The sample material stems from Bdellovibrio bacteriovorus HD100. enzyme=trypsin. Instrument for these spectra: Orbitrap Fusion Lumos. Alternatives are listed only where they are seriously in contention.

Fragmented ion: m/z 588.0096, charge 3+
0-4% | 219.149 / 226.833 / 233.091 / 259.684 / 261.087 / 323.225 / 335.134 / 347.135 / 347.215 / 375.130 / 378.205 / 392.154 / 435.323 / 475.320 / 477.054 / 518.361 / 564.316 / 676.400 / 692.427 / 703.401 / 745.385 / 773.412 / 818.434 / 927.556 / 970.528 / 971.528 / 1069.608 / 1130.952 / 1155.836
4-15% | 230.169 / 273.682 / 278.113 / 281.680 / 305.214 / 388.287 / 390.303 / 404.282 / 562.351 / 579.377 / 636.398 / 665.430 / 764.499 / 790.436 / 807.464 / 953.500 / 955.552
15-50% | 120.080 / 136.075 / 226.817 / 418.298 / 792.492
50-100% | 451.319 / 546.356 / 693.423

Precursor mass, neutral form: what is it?
Multiplying (m/z − 1.00728) by 3 gives a neutral mass of 1761.007 Da.

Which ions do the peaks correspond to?
y1 +K[+304.2071] at 451.319, y2 +Q at 579.377, y3 +G at 636.398, y4(2+) +G at 347.215, y5 +N at 807.464, y6 +Y at 970.528, b1 +[+304.2071]-L at 418.298, b2 +Q at 546.356, b3 +F at 693.423, b4 +V at 792.492, b5 +Y at 955.552, b6 +N at 1069.608, y2-NH3 at 562.351, y2-NH3(2+) at 281.680, y5-NH3 at 790.436, y6-NH3 at 953.500, b3-NH3 at 676.400, a1 at 390.303, a2 at 518.361, a3 at 665.430, a4 at 764.499, a5 at 927.556, YN internal at 278.113, YNG internal at 335.134, YNGG internal at 392.154, imm. F at 120.080, imm. Y at 136.075, tag ion at 305.214

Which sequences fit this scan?
- [+304.2071]-LQFVYNGGQK[+304.2071] [high]

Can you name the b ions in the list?
b1, b2, b3, b4, b5 and b6.

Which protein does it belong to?
Uncharacterized protein (Bd3774, Q6MGZ1), residues 87 to 96.

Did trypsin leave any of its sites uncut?
The peptide contains none.